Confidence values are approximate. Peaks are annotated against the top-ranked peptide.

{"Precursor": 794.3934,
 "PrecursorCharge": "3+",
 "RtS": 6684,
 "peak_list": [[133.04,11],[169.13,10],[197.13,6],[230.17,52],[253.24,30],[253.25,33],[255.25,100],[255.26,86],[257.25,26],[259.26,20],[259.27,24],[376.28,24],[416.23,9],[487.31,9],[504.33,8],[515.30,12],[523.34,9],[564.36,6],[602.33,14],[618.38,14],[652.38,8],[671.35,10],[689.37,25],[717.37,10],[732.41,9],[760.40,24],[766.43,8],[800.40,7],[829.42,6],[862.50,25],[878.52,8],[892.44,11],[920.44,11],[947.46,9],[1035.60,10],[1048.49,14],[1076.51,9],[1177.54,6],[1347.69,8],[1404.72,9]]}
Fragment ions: {"whole tag": 230.17, "b5": 689.37, "y5": 862.50, "y1": 376.28, "b6": 760.40, "b8": 1048.49, "y3": 618.38, "b4": 602.33, "b3": 515.30, "immonium C(cam)": 133.04, "b7": 920.44, "a7": 892.44, "b5-H2O": 671.35, "a6": 732.41, "a3": 487.31, "b2": 416.23, "y2": 504.33}
Call: [TMT6plex]-EGVSSAC[Carbamidomethyl]QPVC[Carbamidomethyl]DPFNQK[TMT6plex]
Posterior probability: 99%
Modifications: a TMT 6/10/11-plex tag on the N-terminus, carbamidomethylation on C7, carbamidomethylation on C11 and a TMT 6/10/11-plex tag on K17; Elemental formula: C95[13C]8H163N25[15N]2O33S2; Monoisotopic mass: 2380.1557 Da; Precursor mass error: +1.1 ppm; Share of listed intensity explained: 38%; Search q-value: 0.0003; From protein: Uncharacterized protein (MGAL_10B022346, A0A8B6ETT5); Protein's organism: Mytilus galloprovincialis; Neutral mass: 2380.158 Da; Order not shown by the fragments: E1-G2, P9-D12, P13-F14
Probably mixed in: [TMT6plex]-QTSGNTEETITIGGSLSTK[TMT6plex], charge 3, m/z 794.77; its peaks: y3 564.36, b5 717.37, y7 878.52, b7 947.46, b8 1076.51

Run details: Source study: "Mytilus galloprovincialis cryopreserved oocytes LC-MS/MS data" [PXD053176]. Sample species: Mytilus galloprovincialis. Enzyme used for proteolysis: trypsin. These spectra were measured on LTQ Orbitrap Elite.